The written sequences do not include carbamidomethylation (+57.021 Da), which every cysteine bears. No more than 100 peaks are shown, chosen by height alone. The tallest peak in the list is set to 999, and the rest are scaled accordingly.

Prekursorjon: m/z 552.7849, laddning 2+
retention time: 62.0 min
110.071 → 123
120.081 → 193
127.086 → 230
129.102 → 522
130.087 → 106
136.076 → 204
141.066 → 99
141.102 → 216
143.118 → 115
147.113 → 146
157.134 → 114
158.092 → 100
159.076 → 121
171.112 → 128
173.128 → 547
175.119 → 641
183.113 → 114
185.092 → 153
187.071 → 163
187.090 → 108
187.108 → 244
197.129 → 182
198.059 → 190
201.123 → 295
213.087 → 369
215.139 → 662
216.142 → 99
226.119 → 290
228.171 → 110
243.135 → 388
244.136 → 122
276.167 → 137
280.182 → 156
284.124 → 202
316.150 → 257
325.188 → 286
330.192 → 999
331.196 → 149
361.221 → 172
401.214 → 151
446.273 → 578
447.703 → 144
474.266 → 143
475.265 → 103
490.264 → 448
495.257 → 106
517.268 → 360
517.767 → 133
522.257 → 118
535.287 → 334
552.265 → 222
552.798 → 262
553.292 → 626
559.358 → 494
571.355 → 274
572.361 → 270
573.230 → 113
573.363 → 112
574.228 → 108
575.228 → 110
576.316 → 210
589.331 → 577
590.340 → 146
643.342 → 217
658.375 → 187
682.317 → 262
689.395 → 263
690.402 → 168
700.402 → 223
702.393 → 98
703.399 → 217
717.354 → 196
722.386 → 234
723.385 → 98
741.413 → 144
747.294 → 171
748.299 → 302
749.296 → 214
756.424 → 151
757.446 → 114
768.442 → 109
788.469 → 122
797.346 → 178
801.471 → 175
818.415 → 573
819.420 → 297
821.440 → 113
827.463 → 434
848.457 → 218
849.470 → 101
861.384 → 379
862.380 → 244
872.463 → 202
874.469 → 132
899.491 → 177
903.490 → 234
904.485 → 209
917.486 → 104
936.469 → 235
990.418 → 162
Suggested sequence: APDVSIM(+15.99)IDK, probability 90%
PTMs: oxidation on M7
Molecular formula: C47H81N11O17S
Error: +1.8 ppm
Matched intensity: 12%
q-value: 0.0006
Source protein: 4-diphosphocytidyl-2-C-methyl-D-erythritol kinase (ispE, P9WKG7)
Protein positions: 98-107
Marked peaks:
129.102,y1-H2O
130.087,y1-NH3
141.102,a2
147.113,y1
284.124,b3
517.268,y9^2
517.767,y9^2 M+1
522.257,y4
658.375,y6-CH4SO
722.386,y6
723.385,y6 M+1
757.446,y7-CH4SO
821.440,y7
936.469,y8
Further peaks fit a co-eluting peptide: SLDVLTAQTR/2 at m/z 552.31, with y1 175.119, b2 201.123, y2 276.167, b3 316.150, y4 475.265, y6 689.395, y8 903.490

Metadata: organism=Mycobacterium tuberculosis H37Rv. Proteins were digested with trypsin. The data come from Orbitrap Eclipse.